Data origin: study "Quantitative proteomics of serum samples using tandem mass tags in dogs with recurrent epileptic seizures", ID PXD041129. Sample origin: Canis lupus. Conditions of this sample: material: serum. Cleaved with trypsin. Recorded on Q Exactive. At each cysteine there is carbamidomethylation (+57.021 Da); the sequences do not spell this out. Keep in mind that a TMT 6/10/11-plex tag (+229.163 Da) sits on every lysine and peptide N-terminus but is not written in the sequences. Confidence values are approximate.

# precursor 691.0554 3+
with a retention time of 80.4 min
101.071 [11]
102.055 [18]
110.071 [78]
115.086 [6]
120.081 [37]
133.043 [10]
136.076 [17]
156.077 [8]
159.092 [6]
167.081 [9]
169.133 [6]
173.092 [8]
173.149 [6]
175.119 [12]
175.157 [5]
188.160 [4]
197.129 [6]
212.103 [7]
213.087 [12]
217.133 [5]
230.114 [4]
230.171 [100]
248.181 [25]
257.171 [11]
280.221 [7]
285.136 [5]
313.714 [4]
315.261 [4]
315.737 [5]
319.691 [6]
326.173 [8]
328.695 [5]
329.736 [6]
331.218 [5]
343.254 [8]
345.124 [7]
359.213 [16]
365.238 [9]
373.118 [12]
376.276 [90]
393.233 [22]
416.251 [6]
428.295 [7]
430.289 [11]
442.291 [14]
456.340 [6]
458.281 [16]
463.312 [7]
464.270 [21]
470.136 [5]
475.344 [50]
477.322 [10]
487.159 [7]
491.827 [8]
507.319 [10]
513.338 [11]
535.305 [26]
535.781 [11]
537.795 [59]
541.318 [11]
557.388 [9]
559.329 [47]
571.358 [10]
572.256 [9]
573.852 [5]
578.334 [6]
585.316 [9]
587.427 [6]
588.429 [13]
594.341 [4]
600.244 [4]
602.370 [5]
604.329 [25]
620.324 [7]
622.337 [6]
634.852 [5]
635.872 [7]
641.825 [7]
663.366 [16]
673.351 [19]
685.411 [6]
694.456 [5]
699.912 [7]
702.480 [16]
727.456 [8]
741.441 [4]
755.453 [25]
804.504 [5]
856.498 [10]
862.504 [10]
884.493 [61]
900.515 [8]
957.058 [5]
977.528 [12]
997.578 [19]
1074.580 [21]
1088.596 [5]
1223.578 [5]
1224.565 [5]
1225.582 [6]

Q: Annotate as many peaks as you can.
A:
230.17 → whole tag
376.28 → y1
884.49 → b6
537.80 → y7 2+
475.34 → y2
559.33 → b3
755.45 → b5
1074.58 → y7
997.58 → b7
102.06 → immonium E
458.28 → b2
359.21 → b1
588.43 → y3
373.12 → int(PN[Deamidated]C)
977.53 → y6
430.29 → a2
541.32 → b3-H2O
856.50 → a6
862.50 → y5
133.04 → immonium C(cam)
326.17 → int(PVE)
727.46 → a5
487.16 → int(PN[Deamidated]CN)
331.22 → a1
600.24 → int(PN[Deamidated]CNL)
594.34 → y8 2+

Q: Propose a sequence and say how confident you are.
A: EVTPVELPN[Deamidated]CNLVK (prob. 0.98)

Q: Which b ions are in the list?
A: b1, b2, b3, b5, b6 and b7.

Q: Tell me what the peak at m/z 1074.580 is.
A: m/z 1074.580 represents y7, namely the last 7 residues (PNCNLVK), charge 1+.

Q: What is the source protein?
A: Paraoxonase (PON1, A0A8C0NUH5), residues 33 to 46.

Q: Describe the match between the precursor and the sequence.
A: Since the calculated m/z is 691.0552, the error works out to +0.3 ppm.